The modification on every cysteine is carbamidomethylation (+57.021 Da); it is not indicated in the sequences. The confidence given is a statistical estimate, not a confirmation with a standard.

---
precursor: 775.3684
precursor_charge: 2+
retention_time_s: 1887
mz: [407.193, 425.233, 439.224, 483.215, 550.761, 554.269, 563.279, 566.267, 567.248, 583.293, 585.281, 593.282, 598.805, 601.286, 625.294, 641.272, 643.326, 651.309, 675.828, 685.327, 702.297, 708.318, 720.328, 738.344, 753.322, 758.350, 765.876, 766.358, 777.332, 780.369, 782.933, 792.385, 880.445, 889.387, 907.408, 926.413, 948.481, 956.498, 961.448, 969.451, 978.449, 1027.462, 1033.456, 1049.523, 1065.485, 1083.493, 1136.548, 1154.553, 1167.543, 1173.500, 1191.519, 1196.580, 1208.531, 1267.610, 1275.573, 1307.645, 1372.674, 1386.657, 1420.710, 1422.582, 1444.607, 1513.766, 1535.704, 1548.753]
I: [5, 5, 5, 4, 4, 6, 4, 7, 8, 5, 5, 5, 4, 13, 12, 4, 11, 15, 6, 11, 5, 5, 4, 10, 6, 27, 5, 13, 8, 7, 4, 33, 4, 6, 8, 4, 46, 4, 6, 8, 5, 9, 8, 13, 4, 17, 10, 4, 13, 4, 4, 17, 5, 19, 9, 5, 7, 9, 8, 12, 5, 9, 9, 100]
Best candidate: ELVTEADPNGGIATY [0.99]
Modifications: none | Calculated mass: 1548.7308 Da | Precursor mass error: -5.5 ppm | Intensity explained: 28% | Backbone bonds with an ion: 9 of 14 | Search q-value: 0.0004 | Protein match: Cyanide hydratase (PDIGIT_LOCUS6106, A0A9W4UBP4) | Position in protein: 317-331 | Observed mass: 1548.722 Da | Cleavage: one end was not made by the enzyme | Order not fixed by the main ion series: L2-V3, T4-E5, P8-N9, T14-Y15
Peak labels: 792.385: y8, 907.408: y9, 978.449: y10, 1208.531: y12, 1420.710: y14, 643.326: b6, 758.350: b7, 969.451: b9, 1083.493: b11, 1196.580: b12, 1267.610: b13, 563.279: y6-H2O, 1191.519: y12-NH3, 425.233: b4-H2O, 1065.485: b11-H2O, 766.358: precursor-H2O++

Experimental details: organism=Periconia digitata. Experimental condition: strain: Y3 (CNCM I-4278); material: mycelium. The enzyme used for digestion was trypsin. Spectra from timsTOF Pro.